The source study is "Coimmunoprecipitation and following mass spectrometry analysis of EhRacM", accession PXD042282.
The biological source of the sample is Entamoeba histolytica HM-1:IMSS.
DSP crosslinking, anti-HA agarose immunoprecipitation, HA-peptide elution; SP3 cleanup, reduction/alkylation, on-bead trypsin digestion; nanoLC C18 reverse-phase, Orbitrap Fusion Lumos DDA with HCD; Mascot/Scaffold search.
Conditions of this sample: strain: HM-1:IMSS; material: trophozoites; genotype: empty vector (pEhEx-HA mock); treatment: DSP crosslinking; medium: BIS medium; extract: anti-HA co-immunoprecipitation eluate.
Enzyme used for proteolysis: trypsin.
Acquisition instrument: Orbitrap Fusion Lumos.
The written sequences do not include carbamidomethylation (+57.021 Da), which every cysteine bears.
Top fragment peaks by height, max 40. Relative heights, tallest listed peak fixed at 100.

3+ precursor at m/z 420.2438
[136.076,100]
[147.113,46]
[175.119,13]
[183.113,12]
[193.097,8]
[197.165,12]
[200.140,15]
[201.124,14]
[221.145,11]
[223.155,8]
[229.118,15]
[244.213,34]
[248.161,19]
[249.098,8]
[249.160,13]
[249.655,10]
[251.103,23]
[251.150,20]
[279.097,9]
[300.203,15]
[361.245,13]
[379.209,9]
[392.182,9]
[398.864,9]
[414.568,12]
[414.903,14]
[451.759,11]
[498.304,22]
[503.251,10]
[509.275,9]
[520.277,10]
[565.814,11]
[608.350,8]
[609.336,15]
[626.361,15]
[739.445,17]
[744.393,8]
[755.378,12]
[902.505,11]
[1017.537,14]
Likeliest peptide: KLDYLQHLTK
How sure: almost certain
Formula: C58H95N15O16; Calculated monoisotopic mass: 1257.7081 Da; Precursor mass error: +1.1 ppm; Share of listed intensity explained: 75%; Bond coverage: 9 of 9; Protein: F-BAR domain-containing protein (EHI_065490, B1N368); Location: 19-28; Taxon: Entamoeba histolytica; Precursor neutral mass: 1257.710 Da; Residues the ladder does not order: none
Peaks accounted for:
[136.076,100] = imm(Y)
[147.113,46] = y(1)
[175.119,13] = ?
[183.113,12] = ?
[193.097,8] = ?
[197.165,12] = ?
[200.140,15] = ?
[201.124,14] = internal-LD-CO
[221.145,11] = ?
[223.155,8] = internal-HL-CO
[229.118,15] = internal-LD
[244.213,34] = ?
[248.161,19] = y(2)
[249.098,8] = ?
[249.160,13] = ?
[249.655,10] = y(4)^2
[251.103,23] = internal-DY-CO
[251.150,20] = internal-HL
[279.097,9] = internal-DY
[300.203,15] = ?
[361.245,13] = y(3)
[379.209,9] = internal-LQH
[392.182,9] = internal-LDY
[398.864,9] = ?
[414.568,12] = p-NH3^3
[414.903,14] = p-NH3^3 13C
[451.759,11] = y(7)^2
[498.304,22] = y(4)
[503.251,10] = b(4)-NH3
[509.275,9] = y(8)^2
[520.277,10] = b(4)
[565.814,11] = y(9)^2
[608.350,8] = y(5)-H2O
[609.336,15] = y(5)-NH3
[626.361,15] = y(5)
[739.445,17] = y(6)
[744.393,8] = b(6)-NH3
[755.378,12] = ?
[902.505,11] = y(7)
[1017.537,14] = y(8)